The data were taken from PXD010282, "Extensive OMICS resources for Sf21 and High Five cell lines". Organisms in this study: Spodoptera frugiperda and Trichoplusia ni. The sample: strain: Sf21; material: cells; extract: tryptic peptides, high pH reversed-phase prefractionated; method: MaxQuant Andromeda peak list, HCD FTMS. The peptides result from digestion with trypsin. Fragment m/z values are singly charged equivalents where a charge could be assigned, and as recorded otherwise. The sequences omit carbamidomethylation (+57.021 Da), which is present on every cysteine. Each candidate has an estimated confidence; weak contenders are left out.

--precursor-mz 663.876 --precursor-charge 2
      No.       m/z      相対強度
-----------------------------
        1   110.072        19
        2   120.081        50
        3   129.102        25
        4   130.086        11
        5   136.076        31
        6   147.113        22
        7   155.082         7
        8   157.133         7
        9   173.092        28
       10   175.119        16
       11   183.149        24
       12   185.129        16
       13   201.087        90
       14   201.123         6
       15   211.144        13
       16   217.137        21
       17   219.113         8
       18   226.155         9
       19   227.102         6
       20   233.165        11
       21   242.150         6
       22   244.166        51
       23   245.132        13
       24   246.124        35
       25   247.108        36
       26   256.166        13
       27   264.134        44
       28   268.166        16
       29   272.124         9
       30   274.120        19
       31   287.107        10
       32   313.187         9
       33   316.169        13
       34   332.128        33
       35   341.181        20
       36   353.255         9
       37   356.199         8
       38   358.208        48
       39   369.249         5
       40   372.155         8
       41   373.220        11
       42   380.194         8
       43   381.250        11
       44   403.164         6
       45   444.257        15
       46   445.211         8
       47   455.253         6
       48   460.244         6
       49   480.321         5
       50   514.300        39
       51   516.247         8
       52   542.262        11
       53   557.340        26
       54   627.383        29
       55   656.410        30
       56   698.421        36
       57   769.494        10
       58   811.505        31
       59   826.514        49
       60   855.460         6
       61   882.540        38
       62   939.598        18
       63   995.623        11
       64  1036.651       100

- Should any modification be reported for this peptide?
  Negative.

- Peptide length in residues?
  13 amino acid residues.

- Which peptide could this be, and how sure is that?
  {"AEMLALALGVNPK": "99%"}

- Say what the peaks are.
  201.09 = b2, 244.17 = y2, 358.21 = y3, 514.30 = y5, 882.54 = y9, 698.42 = y7, 332.13 = b3, 811.51 = y8, 627.38 = y6, 173.09 = a2, 129.10 = y1-H2O, 147.11 = y1, 341.18 = y3-NH3, 316.17 = int MLA, 256.17 = int ALA, 130.09 = y1-NH3, 995.62 = y10, 226.16 = y2-H2O, 516.25 = b5, 445.21 = b4, 242.15 = int ALG, 369.25 = int LALA

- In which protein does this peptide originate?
  peptidylprolyl isomerase (LOC118269677, A0A9R0F5N1, Spodoptera frugiperda), residues 446 to 458; the same sequence is also encoded elsewhere (other genes: 1).

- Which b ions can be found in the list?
  b2, b3, b4 and b5.

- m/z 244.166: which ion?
  The signal at m/z 244.166 is annotated y2: the last 2 residues (PK), charge 1+.